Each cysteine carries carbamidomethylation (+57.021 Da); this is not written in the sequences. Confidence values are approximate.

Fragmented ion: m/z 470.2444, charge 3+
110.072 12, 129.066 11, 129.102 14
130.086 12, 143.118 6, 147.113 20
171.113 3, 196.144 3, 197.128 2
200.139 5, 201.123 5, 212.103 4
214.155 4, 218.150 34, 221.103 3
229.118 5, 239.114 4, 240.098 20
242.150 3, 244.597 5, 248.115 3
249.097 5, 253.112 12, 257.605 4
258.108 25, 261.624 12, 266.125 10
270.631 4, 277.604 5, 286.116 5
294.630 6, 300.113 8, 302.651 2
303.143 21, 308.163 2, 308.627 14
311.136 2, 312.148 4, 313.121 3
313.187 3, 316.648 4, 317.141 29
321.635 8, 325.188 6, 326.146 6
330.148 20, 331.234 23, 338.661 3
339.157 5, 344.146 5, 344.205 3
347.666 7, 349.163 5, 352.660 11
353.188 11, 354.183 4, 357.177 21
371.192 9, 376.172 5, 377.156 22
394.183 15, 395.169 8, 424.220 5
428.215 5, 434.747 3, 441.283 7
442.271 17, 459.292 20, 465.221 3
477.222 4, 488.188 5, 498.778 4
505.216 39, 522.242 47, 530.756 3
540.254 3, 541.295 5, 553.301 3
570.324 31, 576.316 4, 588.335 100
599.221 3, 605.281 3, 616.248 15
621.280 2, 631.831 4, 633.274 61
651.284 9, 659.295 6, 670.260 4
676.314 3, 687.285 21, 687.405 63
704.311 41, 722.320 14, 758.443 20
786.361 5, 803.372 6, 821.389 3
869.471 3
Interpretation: QQHQQ(+0.98)AVEQIAK (prob. 75%); or Q(+0.98)QHQQAVEQIAK (prob. 20%)
Taxon: Homo sapiens
Peak labels, assuming the first: y1 147.113, y2 218.150, y3 331.234, y4 459.292, y5 588.335, y6 687.405, y6^2 344.205, y7 758.443, b3 394.183, b4 522.242, b4^2 261.624, b5 651.284, b5^2 326.146, b6 722.320, b7 821.389, y1-H2O 129.102, y1-NH3 130.086, y2-H2O 200.139, y2-NH3 201.123, y4-H2O 441.283, y4-NH3 442.271, y5-H2O 570.324, y8-H2O 869.471, y11-H2O^2 631.831, b2-H2O 239.114, b2-NH3 240.098, b3-H2O 376.172, b3-NH3 377.156, b4-NH3 505.216, b4-NH3^2 253.112, b5-H2O 633.274, b5-H2O^2 317.141, b6-H2O 704.311, b6-H2O^2 352.660, b7-H2O 803.372, internal AV-CO 143.118, internal AV 171.113, internal QI-CO 214.155, internal VE 229.118, internal QI 242.150, internal QQ(+0.98) 258.108, internal QH 266.125, internal QIA 313.187, internal VEQ 357.177, internal EQI 371.192, internal HQQ(+0.98) 395.169, internal QQ(+0.98)AV 428.215, imm(H) 110.072

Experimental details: Source species: Homo sapiens. The protein sample was treated with trypsin for digestion. For these spectra the fragmentation method was HCD.